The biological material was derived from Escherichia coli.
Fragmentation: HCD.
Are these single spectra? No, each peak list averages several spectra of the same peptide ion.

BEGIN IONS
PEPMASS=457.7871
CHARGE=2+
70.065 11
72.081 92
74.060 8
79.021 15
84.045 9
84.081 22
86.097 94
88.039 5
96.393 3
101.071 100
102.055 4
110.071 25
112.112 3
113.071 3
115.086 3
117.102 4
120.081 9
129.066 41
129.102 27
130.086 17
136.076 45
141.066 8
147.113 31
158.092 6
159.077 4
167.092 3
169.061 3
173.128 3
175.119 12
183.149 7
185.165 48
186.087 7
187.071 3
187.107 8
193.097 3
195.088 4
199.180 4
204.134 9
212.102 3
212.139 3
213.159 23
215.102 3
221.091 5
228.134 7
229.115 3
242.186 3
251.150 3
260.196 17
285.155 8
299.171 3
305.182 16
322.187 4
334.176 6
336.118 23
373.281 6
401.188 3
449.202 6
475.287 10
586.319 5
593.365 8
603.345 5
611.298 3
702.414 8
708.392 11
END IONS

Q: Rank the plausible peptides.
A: VLVQGITGK (0.99)

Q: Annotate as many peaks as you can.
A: 147.11 (y1) | 204.13 (y2) | 305.18 (y3) | 475.29 (y5) | 603.35 (y6) | 702.41 (y7) | 213.16 (b2) | 129.10 (y1-H2O) | 130.09 (y1-NH3) | 187.11 (y2-NH3) | 586.32 (y6-NH3) | 593.37 (b6-NH3) | 185.17 (a2) | 141.07 (int(TG-H2O)) | 158.09 (int(QG-CO)) | 159.08 (int(TG)) | 186.09 (int(QG)) | 228.13 (int(VQ)) | 285.16 (int(VQG)) | 299.17 (int(QGI)) | 72.08 (imm. V) | 74.06 (imm. T) | 84.05 (imm. Q-NH3) | 84.08 (imm. K-NH3) | 86.10 (imm. L/I) | 101.07 (imm. Q)